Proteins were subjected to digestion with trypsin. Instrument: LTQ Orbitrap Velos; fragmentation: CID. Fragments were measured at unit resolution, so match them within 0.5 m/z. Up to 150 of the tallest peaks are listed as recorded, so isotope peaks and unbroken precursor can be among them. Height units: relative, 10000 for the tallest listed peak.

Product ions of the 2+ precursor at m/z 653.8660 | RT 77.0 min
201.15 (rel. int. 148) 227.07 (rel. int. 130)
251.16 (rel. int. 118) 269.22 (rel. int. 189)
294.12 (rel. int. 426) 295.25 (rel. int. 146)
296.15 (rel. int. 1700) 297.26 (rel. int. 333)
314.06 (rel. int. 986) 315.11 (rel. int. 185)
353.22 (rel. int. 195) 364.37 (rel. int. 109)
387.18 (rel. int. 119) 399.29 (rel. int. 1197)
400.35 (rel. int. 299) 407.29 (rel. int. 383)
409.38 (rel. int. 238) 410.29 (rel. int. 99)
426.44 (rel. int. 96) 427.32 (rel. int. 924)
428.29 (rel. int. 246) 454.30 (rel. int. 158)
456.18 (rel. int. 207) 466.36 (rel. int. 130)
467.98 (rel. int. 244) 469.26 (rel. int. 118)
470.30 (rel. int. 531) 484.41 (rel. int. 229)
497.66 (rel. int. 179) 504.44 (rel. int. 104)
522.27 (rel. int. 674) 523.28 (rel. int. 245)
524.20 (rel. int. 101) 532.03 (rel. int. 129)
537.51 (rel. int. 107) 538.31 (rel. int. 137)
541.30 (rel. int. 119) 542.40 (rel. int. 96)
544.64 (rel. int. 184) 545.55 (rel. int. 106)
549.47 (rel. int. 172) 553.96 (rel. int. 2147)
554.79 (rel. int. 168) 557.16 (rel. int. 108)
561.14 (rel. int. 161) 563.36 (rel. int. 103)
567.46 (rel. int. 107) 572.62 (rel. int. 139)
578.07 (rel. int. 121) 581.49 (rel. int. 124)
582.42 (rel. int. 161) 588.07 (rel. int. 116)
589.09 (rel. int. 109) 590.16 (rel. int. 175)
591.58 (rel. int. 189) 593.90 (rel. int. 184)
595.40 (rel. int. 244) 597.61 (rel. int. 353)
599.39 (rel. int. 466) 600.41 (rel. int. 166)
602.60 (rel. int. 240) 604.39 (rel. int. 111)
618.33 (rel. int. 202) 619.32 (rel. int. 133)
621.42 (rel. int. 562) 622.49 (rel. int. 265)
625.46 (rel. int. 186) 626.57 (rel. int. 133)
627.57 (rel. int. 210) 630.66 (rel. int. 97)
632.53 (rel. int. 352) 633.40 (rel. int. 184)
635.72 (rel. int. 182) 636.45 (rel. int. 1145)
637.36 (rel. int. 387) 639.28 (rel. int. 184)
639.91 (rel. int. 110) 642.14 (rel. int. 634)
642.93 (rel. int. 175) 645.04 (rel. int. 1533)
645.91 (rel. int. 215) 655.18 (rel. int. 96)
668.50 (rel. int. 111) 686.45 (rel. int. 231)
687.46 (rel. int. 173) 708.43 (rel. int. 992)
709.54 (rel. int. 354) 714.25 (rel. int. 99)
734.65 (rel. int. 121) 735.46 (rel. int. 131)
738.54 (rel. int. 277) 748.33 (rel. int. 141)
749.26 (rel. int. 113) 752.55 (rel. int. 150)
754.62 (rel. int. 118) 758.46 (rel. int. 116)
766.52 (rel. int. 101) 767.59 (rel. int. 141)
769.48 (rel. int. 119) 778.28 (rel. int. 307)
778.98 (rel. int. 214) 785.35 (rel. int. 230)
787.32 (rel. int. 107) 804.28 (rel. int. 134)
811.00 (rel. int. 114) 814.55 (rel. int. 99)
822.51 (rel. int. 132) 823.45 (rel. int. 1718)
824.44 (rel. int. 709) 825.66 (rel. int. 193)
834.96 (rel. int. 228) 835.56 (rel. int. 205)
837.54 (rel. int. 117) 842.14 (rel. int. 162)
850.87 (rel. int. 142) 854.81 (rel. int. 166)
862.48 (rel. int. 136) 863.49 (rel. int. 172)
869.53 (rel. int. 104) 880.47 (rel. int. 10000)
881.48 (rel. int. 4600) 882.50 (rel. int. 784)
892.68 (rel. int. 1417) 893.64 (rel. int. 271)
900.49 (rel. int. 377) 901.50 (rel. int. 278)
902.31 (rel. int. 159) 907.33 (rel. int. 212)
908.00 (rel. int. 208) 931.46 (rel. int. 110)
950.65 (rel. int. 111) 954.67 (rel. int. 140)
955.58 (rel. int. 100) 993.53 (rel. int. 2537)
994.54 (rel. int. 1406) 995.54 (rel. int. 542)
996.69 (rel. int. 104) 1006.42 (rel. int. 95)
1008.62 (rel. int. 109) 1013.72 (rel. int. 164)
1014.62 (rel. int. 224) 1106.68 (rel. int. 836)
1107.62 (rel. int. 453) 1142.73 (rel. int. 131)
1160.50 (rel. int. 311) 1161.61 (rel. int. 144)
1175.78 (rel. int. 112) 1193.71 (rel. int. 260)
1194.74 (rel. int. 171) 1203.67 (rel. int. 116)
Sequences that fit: {"LSLLGDSVDIFK": "99%"}
Modifications: none
Molecular formula: C60H99N13O19
Theoretical neutral mass: 1305.7180 Da
Cleavages seen: 11 of 11
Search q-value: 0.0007
Neutral mass: 1305.717 Da
Order not shown by the fragments: none
Fragment matches: 294.12 y2+, 407.29 y3+, 522.27 y4+, 621.42 y5+, 708.43 y6+, 823.45 y7+, 880.47 y8+, 993.53 y9+, 1106.68 y10+, 553.96 y10++, 1193.71 y11+, 314.06 b3+, 427.32 b4+, 484.41 b5+, 599.39 b6+, 686.45 b7+, 785.35 b8+, 900.49 b9+, 1160.50 b11+, 296.15 b3-H2O+, 409.38 b4-H2O+, 399.29 a4+, 645.04 p-H2O++, 428.29 b4+ isotope, 523.28 y4+ isotope, 600.41 b6+ isotope, 622.49 y5+ isotope, 709.54 y6+ isotope, 824.44 y7+ isotope, 881.48 y8+ isotope, 901.50 b9+ isotope, 994.54 y9+ isotope, 1107.62 y10+ isotope, 1161.61 b11+ isotope, 1194.74 y11+ isotope